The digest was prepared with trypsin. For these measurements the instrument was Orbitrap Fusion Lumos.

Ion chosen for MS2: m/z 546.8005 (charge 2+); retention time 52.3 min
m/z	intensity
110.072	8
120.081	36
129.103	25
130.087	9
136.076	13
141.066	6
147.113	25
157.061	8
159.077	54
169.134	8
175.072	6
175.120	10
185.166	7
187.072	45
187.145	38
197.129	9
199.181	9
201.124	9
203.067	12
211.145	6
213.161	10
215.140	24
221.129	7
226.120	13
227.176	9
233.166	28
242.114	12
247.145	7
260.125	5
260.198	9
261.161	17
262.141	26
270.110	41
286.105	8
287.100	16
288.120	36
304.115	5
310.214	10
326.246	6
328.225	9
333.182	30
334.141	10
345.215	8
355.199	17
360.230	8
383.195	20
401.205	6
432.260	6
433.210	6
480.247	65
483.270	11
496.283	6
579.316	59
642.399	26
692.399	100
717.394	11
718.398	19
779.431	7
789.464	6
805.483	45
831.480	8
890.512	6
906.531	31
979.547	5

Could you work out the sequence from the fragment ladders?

For precursor m/z 546.8005 and charge 2+: neutral mass 1091.586 Da.

y ladder, read from the C-terminal end, beginning with water plus a proton (19.018):
y1 147.113: +128.095 = K
y2 262.141: +115.028 = possibly D
y3 333.182: +71.041 = A
y4 480.247: +147.065 = F
y5 579.316: +99.069 = V
y6 692.399: +113.083 = L/I
y7 805.483: +113.084 = L/I
y8 906.531: +101.048 = T
From the final y ion to the full peptide (MH+): 186.06 = possibly W, or A + D, or E + G

b ladder from the N-terminus, baseline proton = 1.007:
b? 187.072: +186.065 = possibly W, or A + D, or E + G
b? 288.120: +101.048 = T
b? 401.205: +113.085 = L/I

From these steps alone: [186.065 Da]TLLVFA[115.028 Da]K. Leu and Ile weigh the same, so both are written L.

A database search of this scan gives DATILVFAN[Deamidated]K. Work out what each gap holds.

186.065: DA, 186.064 by calculation
115.028: N[Deamidated], 115.027 by calculation
Peptide mass: 1091.586 Da (calculated).

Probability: 99%
Peak identities:
immonium F 120.081
y1-H2O 129.103
y1-NH3 130.087
y1 147.113
a2 159.077
int. LV-CO 185.166
b2 187.072
int. TI-CO 187.145
int. TI-H2O 197.129
int. IL-CO 199.181
int. LV 213.161
int. TI 215.140
int. IL 227.176
int. VF 247.145
a3 260.125
y2 262.141
b3-H2O 270.110
b3 288.120
int. TIL-H2O 310.214
int. ILV 326.246
int. TIL 328.225
y3 333.182
int. FAN[Deamidated] 334.141
int. LVF 360.230
b4-H2O 383.195
b4 401.205
int. VFAN[Deamidated] 433.210
y4 480.247
b5-H2O 496.283
y5 579.316
y6 692.399
y7 805.483
y8 906.531